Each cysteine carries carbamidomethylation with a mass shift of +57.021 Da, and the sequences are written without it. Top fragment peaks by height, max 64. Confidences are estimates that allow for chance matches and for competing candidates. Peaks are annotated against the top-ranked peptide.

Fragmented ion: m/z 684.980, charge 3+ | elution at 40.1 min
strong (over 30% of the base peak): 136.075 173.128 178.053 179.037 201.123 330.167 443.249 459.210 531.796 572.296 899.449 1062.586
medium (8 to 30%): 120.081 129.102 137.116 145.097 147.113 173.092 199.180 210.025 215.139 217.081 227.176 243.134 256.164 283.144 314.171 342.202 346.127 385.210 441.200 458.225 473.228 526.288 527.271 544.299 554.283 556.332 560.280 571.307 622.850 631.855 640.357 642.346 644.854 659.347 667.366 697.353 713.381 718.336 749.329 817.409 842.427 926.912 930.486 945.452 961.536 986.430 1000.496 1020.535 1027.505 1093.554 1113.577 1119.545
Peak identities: 526.288: y4; 697.353: y6 +GN; 986.430: y8 +CE; 926.912: y15++; 201.123: b2 +TV; 137.116: y1-H2O; 173.128: a2; 120.081: immonium F; 136.075: immonium Y
Best match: TVYFAEEVQCEGNSFHK(+8.01), 40%

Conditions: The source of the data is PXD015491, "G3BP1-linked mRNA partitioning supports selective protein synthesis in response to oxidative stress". Biological source: Homo sapiens. Sample details: strain: PC-3; material: cells; extract: streptavidin pull-down of APEX-biotinylated proteins; silac mix: light empty-vector APEX control and heavy APEX-G3BP1. The proteins were cleaved with trypsin. Instrument: Orbitrap Fusion Lumos (fragmentation by HCD).